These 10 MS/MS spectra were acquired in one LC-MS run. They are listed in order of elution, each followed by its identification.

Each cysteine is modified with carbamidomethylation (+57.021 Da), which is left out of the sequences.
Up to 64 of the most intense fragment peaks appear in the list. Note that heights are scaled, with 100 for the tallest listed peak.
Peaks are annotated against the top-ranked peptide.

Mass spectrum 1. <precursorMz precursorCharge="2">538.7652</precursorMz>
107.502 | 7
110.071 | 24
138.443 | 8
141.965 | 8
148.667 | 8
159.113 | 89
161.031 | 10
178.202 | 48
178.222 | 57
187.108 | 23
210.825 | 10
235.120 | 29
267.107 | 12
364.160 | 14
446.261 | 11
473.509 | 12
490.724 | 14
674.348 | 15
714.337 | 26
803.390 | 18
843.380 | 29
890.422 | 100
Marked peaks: [(446.261, "y4"), (674.348, "y6 +NN"), (803.390, "y7 +E"), (890.422, "y8 +S"), (187.108, "b2 +SV"), (159.113, "a2")]
Plausible peptides:
* SVSENNPTTK (strong, 90%)
Matched intensity: 45%
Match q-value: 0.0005

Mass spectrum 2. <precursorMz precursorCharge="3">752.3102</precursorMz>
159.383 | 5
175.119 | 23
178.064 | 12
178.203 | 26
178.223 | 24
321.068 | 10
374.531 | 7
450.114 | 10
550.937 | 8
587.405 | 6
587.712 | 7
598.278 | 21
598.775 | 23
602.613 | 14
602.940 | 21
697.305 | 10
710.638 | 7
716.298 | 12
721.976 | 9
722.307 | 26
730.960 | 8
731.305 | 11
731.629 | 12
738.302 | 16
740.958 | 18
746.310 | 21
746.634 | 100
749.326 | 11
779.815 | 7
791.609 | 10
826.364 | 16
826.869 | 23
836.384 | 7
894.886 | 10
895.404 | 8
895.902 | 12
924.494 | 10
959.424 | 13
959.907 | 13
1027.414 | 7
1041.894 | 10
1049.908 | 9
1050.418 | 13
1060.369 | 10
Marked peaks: [(175.119, "y1 +R"), (697.305, "y5"), (598.278, "y9(2+)"), (321.068, "b2 +CC"), (450.114, "b3 +E"), (1060.369, "b8"), (587.712, "b9(2+) +N"), (779.815, "b12(2+) +PMR"), (836.384, "y6-NH3"), (826.364, "y13-NH3(2+)"), (894.886, "y14-NH3(2+)"), (959.424, "y15-NH3(2+)"), (746.310, "precursor-H2O(3+)"), (746.634, "precursor-NH3(3+)"), (598.775, "y9(2+) isotope"), (826.869, "y13-NH3(2+) isotope")]
Plausible peptides:
* CCEHGMRENPMRFSCQR (strong, 90%)
Matched intensity: 47%
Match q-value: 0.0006

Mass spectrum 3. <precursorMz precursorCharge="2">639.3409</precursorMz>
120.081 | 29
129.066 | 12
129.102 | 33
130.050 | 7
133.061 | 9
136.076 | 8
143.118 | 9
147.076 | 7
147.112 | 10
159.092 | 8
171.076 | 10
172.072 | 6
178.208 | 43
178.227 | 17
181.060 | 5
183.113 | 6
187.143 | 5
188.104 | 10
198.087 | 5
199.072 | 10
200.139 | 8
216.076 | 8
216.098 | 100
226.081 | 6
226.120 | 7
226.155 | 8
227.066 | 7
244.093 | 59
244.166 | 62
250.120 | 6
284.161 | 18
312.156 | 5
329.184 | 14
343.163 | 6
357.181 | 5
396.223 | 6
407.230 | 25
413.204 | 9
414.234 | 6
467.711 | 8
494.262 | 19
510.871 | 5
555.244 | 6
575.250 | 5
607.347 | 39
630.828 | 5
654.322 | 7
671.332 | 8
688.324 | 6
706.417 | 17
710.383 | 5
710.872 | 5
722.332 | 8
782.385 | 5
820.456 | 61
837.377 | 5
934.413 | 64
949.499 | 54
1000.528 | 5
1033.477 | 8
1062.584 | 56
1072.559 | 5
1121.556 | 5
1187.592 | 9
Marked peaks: [(147.112, "y1 +K"), (244.166, "y2 +P"), (407.230, "y3 +Y"), (494.262, "y4 +S"), (607.347, "y5 +L"), (706.417, "y6 +V"), (820.456, "y7 +N"), (949.499, "y8 +E"), (1062.584, "y9 +L"), (216.098, "b2 +TN"), (329.184, "b3 +L"), (671.332, "b6 +ENV"), (129.102, "y1-H2O"), (226.155, "y2-H2O"), (198.087, "b2-H2O"), (199.072, "b2-NH3"), (312.156, "b3-NH3"), (555.244, "b5-NH3"), (188.104, "a2"), (630.828, "precursor-NH3(2+)"), (226.081, "internal-EN-H2O"), (244.093, "internal-EN"), (343.163, "internal-ENV"), (414.234, "internal-NVLS"), (136.076, "imm. Y")]
Plausible peptides:
* TNLENVLSYPK (very strong, 99%)
Matched intensity: 61%
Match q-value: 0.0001

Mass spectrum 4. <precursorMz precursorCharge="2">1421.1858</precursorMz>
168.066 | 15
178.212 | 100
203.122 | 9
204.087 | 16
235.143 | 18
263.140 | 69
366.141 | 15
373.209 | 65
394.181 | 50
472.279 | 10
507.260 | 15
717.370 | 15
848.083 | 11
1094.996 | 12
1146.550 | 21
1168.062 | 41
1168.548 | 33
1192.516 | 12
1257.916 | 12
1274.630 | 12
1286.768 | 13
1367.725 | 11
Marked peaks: [(373.209, "y3 +PEK"), (472.279, "y4 +V"), (717.370, "y7 +GST"), (1146.550, "y10 +HYE"), (1274.630, "y11 +K"), (1168.062, "y20(2+)"), (263.140, "b2 +YV"), (394.181, "b3 +M"), (507.260, "b4 +L"), (235.143, "a2")]
Plausible peptides:
* YVMLPVADQYNCIKHYEGSTVPEK (strong, 90%)
Matched intensity: 55%
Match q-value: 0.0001

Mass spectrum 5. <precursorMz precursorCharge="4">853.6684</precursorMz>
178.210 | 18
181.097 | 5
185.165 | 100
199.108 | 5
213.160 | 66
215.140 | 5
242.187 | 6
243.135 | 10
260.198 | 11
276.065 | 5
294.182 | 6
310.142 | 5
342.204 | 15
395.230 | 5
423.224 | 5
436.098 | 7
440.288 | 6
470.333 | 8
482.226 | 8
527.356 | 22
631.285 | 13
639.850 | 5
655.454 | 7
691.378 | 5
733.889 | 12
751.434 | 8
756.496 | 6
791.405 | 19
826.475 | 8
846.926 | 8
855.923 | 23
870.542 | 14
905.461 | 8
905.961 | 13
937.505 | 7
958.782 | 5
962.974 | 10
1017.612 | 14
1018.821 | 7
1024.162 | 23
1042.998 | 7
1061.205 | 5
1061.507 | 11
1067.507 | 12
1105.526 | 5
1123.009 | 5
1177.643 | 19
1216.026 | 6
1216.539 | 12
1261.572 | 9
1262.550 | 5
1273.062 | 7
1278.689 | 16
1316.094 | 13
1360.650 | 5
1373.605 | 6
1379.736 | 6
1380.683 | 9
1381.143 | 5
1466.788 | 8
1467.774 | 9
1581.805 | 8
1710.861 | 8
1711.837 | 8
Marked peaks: [(260.198, "y2 +LK"), (470.333, "y4 +PL"), (527.356, "y5 +G"), (655.454, "y6 +K"), (756.496, "y7 +T"), (870.542, "y8 +N"), (1017.612, "y9 +F"), (1177.643, "y10 +C"), (1278.689, "y11 +T"), (639.850, "y11(2+)"), (1379.736, "y12 +T"), (1466.788, "y13 +S"), (733.889, "y13(2+)"), (1581.805, "y14 +D"), (791.405, "y14(2+)"), (1710.861, "y15 +E"), (855.923, "y15(2+)"), (905.461, "y16(2+) +V"), (962.974, "y17(2+) +D"), (1042.998, "y18(2+) +C"), (1123.009, "y19(2+) +C"), (1216.026, "y21(2+) +GE"), (1316.094, "y23(2+) +SL"), (1024.162, "y27(3+)"), (213.160, "b2 +VL"), (342.204, "b3 +E"), (1067.507, "b19(2+)"), (242.187, "y2-H2O"), (846.926, "y15-H2O(2+)"), (1262.550, "b22-H2O(2+)"), (185.165, "a2"), (181.097, "internal-PT-H2O"), (199.108, "internal-PT"), (215.140, "internal-TL"), (243.135, "internal-LE"), (276.065, "internal-CD"), (436.098, "internal-CCD"), (440.288, "internal-PTLK"), (905.961, "y16(2+) isotope")]
Plausible peptides:
* VLEPTLKSLGECCDVEDSTTCFNTKGPLLK (very strong, 99%)
Matched intensity: 74%
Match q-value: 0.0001

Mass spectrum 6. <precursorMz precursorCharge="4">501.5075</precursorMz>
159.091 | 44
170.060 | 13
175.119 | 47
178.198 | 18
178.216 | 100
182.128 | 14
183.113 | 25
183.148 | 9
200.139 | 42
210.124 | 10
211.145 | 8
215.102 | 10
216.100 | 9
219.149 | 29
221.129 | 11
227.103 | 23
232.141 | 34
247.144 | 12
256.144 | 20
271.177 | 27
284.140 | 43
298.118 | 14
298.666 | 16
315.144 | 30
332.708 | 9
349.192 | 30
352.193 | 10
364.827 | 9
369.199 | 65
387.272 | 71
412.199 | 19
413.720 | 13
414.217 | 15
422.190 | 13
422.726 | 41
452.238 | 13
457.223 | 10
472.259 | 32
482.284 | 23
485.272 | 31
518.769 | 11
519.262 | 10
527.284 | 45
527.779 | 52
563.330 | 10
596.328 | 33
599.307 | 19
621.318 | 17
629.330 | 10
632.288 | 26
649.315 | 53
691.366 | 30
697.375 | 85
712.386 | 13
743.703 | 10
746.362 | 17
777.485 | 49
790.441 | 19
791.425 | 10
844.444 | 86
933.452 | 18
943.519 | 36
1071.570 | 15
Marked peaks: [(175.119, "y1 +R"), (232.141, "y2 +G"), (369.199, "y3 +H"), (482.284, "y4 +I"), (596.328, "y5 +N"), (298.666, "y5(2+)"), (697.375, "y6 +T"), (349.192, "y6(2+)"), (844.444, "y7 +F"), (422.726, "y7(2+)"), (943.519, "y8 +V"), (472.259, "y8(2+)"), (1071.570, "y9 +Q"), (629.330, "y10(2+) +W"), (452.238, "y11(3+) +P"), (200.139, "b2 +AK"), (649.315, "b6"), (746.362, "b7 +P"), (413.720, "y7-H2O(2+)"), (414.217, "y7-NH3(2+)"), (527.284, "y9-H2O(2+)"), (527.779, "y9-NH3(2+)"), (182.128, "b2-H2O"), (183.113, "b2-NH3"), (632.288, "b6-NH3"), (621.318, "a6"), (216.100, "internal-TN"), (219.149, "internal-VF-CO"), (247.144, "internal-VF"), (256.144, "internal-PW-CO"), (284.140, "internal-PW"), (315.144, "internal-WQ"), (412.199, "internal-PWQ"), (159.091, "imm. W")]
Plausible peptides:
* AKMGNFPWQVFTNIHGR (very strong, 99%)
Matched intensity: 65%
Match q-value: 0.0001

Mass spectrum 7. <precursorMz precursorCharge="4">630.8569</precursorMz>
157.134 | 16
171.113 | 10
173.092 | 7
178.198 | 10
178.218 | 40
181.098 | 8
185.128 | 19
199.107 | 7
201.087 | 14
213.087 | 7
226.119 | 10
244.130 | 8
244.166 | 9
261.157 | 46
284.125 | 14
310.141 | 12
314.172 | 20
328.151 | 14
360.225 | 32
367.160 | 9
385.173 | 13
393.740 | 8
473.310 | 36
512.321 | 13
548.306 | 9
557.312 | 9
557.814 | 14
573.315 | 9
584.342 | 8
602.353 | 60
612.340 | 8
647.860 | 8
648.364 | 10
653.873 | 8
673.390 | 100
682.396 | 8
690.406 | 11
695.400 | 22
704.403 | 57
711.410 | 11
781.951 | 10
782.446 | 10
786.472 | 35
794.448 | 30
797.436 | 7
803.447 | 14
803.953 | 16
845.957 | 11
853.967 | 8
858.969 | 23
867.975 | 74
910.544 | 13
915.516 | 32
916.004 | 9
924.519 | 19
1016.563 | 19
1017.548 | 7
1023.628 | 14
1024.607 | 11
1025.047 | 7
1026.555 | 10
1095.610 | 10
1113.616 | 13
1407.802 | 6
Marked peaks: [(261.157, "y2 +NK"), (360.225, "y3 +V"), (473.310, "y4 +L"), (602.353, "y5 +E"), (673.390, "y6 +A"), (786.472, "y7 +L"), (393.740, "y7(2+)"), (915.516, "y8 +E"), (1016.563, "y9 +T"), (1113.616, "y10 +P"), (557.312, "y10(2+)"), (185.128, "b2 +LA"), (314.172, "b3 +E"), (711.410, "b6 +QLR"), (782.446, "b7 +A"), (910.544, "b8 +K"), (1023.628, "b9 +L"), (512.321, "b9(2+)"), (653.873, "b12(2+) +PDA"), (1407.802, "b13 +T"), (704.403, "b13(2+)"), (803.447, "b15(2+) +PT"), (867.975, "b16(2+) +E"), (924.519, "b17(2+) +L"), (244.130, "y2-NH3"), (584.342, "y5-H2O"), (1095.610, "y10-H2O"), (548.306, "y10-H2O(2+)"), (695.400, "b13-H2O(2+)"), (794.448, "b15-H2O(2+)"), (858.969, "b16-H2O(2+)"), (916.004, "b17-NH3(2+)"), (157.134, "a2"), (171.113, "internal-TP-CO"), (173.092, "internal-AT"), (181.098, "internal-TP-H2O"), (199.107, "internal-TP"), (201.087, "internal-AE"), (213.087, "internal-PD"), (284.125, "internal-PDA"), (310.141, "internal-PTE-H2O"), (328.151, "internal-PTE"), (385.173, "internal-PDAT"), (803.953, "b15(2+) isotope")]
Plausible peptides:
* LAEQLRAKLPDATPTELAELVNK (very strong, 99%)
Matched intensity: 81%
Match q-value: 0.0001

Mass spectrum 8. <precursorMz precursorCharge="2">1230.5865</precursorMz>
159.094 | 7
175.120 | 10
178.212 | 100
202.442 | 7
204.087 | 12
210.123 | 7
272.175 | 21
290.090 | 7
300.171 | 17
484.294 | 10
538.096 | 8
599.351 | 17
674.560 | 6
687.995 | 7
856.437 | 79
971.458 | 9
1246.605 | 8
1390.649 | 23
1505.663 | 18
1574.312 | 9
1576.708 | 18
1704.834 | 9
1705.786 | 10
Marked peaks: [(175.120, "y1 +R"), (599.351, "y5"), (856.437, "y7 +PC"), (971.458, "y8 +D"), (1246.605, "y10 +FQ"), (1390.649, "y12 +GS"), (1505.663, "y13 +D"), (1576.708, "y14 +A"), (300.171, "b2 +WL"), (484.294, "y4-H2O"), (272.175, "a2"), (159.094, "imm. W")]
Plausible peptides:
* WLLSQQQADGSFQDPCPVLDR (strong, 90%)
Matched intensity: 56%
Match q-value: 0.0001

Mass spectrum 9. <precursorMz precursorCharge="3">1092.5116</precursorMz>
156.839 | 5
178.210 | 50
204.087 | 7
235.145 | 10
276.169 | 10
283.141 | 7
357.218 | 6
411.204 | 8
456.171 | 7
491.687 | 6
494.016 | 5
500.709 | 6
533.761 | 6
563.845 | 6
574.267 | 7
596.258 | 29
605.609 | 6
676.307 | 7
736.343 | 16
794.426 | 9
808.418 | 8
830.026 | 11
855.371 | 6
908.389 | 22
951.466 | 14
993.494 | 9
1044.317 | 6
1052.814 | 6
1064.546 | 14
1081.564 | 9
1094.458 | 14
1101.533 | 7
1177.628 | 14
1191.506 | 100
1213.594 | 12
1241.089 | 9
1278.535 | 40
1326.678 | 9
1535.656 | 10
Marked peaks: [(276.169, "y2 +TR"), (736.343, "y6"), (908.389, "y8 +GD"), (1094.458, "y10 +GE"), (1191.506, "y11 +P"), (596.258, "y11(2+)"), (1278.535, "y12 +S"), (1535.656, "y14 +EQ"), (1213.594, "b10"), (1326.678, "b11 +L"), (235.145, "a2"), (283.141, "internal-PGQ"), (456.171, "internal-PGEGD"), (574.267, "internal-PGQQY")]
Plausible peptides:
* VYPGQQYTYLLLATEEQSPGEGDSNCVTR (strong, 90%)
Matched intensity: 55%
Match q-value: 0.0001

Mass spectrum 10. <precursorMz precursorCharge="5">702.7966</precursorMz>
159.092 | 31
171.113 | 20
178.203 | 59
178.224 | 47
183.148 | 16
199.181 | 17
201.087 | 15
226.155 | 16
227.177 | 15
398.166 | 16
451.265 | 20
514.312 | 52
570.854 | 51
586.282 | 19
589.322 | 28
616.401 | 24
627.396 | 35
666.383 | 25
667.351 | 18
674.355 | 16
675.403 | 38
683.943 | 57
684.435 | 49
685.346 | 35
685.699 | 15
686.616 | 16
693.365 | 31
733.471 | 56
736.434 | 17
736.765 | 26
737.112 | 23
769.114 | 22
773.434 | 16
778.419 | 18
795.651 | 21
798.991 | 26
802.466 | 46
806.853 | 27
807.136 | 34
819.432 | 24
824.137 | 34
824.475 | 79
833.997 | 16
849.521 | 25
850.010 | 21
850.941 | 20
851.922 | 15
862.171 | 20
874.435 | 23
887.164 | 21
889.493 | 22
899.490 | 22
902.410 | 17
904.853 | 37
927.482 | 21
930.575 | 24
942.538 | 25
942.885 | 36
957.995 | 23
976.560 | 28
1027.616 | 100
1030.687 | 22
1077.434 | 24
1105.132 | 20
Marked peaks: [(802.466, "y7"), (930.575, "y8 +K"), (1027.616, "y9 +P"), (514.312, "y9(2+)"), (570.854, "y10(2+) +L"), (627.396, "y11(2+) +I"), (683.943, "y12(2+) +L"), (733.471, "y13(2+) +V"), (798.991, "y14(2+) +M"), (849.521, "y15(2+) +T"), (824.137, "y22(3+)"), (904.853, "y24(3+) +EL"), (942.538, "y25(3+) +L"), (171.113, "b2 +VA"), (586.282, "b6"), (685.346, "b7 +V"), (927.482, "b9 +LE"), (1105.132, "y20-NH3(2+)"), (667.351, "b7-H2O"), (899.490, "a9"), (824.475, "y22(3+) isotope")]
Plausible peptides:
* VAEGTQVLELPFKGDDITMVLILPKPEKSLTK (strong, 90%)
Matched intensity: 44%
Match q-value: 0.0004

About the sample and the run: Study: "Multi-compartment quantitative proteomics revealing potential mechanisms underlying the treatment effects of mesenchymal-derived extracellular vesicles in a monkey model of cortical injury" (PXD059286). The analysed material came from Macaca mulatta. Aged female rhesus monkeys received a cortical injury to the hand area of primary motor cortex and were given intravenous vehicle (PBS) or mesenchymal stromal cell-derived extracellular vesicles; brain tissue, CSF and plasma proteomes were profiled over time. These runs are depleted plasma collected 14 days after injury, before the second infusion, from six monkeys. Experimental condition: material: depleted plasma; health: cortical injury of primary motor cortex; time: 14 days after injury (before second infusion). Peptides were produced with trypsin as the protease. Instrument: Orbitrap Fusion Lumos, HCD.